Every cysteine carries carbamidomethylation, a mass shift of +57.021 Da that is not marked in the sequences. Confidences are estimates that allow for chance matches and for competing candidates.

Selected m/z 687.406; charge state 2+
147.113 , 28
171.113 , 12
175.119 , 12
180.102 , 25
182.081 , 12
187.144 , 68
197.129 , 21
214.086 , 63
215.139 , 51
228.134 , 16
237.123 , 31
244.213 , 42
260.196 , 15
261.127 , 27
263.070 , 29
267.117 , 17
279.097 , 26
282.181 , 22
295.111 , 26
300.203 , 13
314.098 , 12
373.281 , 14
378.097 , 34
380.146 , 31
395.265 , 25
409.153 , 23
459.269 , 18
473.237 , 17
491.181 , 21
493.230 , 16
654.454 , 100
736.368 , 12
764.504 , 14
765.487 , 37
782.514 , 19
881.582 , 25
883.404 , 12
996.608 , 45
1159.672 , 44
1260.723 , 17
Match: ITYDVQPLAIIK
Estimated confidence: 0.99
Modifications: none
Elemental formula: C65H108N14O18
Calculated mass: 1372.7966 Da
Intensity explained: 57%
From protein: Proteasome regulatory subunit, putative (EHI_074770, C4M9F1)
Location: 97-108
Marked peaks:
* 147.11 = y1
* 187.14 = a2
* 197.13 = b2-H2O
* 215.14 = b2
* 228.13 = internal VQ
* 260.20 = y2
* 279.10 = internal YD
* 282.18 = internal PLA
* 373.28 = y3
* 380.15 = internal TYD
* 395.27 = internal PLAI
* 493.23 = b4
* 654.45 = y6
* 765.49 = y7-NH3
* 782.51 = y7
* 881.58 = y8
* 996.61 = y9
* 1159.67 = y10
* 1260.72 = y11

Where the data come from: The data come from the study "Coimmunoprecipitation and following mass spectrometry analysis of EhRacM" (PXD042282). The sample was obtained from Entamoeba histolytica HM-1:IMSS. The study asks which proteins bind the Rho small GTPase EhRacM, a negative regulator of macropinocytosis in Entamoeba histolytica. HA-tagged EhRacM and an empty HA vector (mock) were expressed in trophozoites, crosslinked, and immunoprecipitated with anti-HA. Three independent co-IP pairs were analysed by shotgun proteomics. Sample conditions: strain: HM-1:IMSS; material: trophozoites; genotype: HA-EhRacM overexpression; treatment: DSP crosslinking; medium: BIS medium; extract: anti-HA co-immunoprecipitation eluate. Digest: trypsin. Measurements were performed with Orbitrap Fusion Lumos as the instrument.